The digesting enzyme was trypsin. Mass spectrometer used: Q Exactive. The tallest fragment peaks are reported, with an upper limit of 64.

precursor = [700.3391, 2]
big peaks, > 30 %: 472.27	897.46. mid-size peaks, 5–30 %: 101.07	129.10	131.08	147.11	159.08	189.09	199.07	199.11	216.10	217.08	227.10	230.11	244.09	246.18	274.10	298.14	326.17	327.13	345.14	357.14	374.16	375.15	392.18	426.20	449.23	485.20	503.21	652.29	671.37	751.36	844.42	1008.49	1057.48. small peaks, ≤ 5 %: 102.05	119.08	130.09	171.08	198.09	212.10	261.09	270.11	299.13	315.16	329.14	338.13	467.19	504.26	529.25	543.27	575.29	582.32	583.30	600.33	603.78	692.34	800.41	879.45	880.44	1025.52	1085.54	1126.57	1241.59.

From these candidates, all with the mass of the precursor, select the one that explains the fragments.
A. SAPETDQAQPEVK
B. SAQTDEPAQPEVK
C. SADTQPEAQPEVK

C, which is SADTQPEAQPEVK. Matches among the b and y ions: 7 for A, 10 for B and 15 for C.

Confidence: very high
Interpreted peaks: 101.07 imm(Q), 102.05 imm(E), 129.10 y1-H2O, 130.09 y1-NH3, 131.08 a2, 147.11 y1, 159.08 b2, 189.09 int(DT-CO), 199.07 int(DT-H2O), 199.11 int(PE-CO), 212.10 int(TQ-H2O), 217.08 int(DT), 227.10 int(PE), 230.11 int(TQ), 246.18 y2, 274.10 b3, 298.14 int(PEA), 326.17 int(PEV), 327.13 int(DTQ-H2O), 329.14 int(EAQ), 345.14 int(DTQ), 357.14 b4-H2O, 375.15 b4, 426.20 int(QPEA), 449.23 y8 2+, 472.27 y4, 485.20 b5-H2O, 503.21 b5, 504.26 y9-H2O 2+, 582.32 y5-H2O, 583.30 y5-NH3, 600.33 y5, 652.29 int(PEAQPE), 671.37 y6, 800.41 y7, 879.45 y8-H2O, 880.44 y8-NH3, 897.46 y8, 1008.49 y9-NH3, 1025.52 y9, 1126.57 y10, 1241.59 y11